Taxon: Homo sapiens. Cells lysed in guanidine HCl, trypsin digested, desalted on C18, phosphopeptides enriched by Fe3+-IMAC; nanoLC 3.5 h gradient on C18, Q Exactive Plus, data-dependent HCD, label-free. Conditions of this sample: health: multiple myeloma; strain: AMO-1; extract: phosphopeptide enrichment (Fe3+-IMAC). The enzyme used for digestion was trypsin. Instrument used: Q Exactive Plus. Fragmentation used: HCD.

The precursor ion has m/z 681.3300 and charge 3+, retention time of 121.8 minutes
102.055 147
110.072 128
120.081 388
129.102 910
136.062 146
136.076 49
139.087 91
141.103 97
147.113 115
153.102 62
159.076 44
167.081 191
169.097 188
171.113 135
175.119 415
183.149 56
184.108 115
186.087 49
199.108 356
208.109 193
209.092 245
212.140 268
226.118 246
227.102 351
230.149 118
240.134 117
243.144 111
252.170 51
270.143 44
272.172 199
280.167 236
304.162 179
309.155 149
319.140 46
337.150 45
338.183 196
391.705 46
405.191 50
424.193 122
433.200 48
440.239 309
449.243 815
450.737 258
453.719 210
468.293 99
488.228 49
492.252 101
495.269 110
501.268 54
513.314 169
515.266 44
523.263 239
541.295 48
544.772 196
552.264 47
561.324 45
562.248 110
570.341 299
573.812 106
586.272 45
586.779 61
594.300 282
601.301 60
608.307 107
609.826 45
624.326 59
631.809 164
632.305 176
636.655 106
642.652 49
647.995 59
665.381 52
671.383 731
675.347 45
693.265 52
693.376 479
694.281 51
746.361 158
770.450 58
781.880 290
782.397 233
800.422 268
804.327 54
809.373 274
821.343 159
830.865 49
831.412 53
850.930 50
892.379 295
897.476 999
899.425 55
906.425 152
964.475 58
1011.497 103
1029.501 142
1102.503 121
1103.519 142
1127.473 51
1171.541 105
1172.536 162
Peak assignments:
Imm-E	102.055
Imm-H	110.072
b2	159.076
y1	175.119
b8-H2O(2+)	338.183
b5	424.193
y8-H2O(2+)	440.239
y8(2+)	449.243
a6	495.269
y4	513.314
b6	523.263
y5	570.341
b7	594.300
y6	671.383
y7	800.422
y8	897.476
Assignment: ASAGHVAVSS(+79.97)PTPETGPLQR, 0.80 / ASAGHVAVS(+79.97)SPTPETGPLQR, 0.10 / ASAGHVAVSSPT(+79.97)PETGPLQR, 0.10
These differ only in where the modification sits.
Source protein: Condensin-2 complex subunit D3 (NCAPD3, P42695)
Neutral mass: 2040.968 Da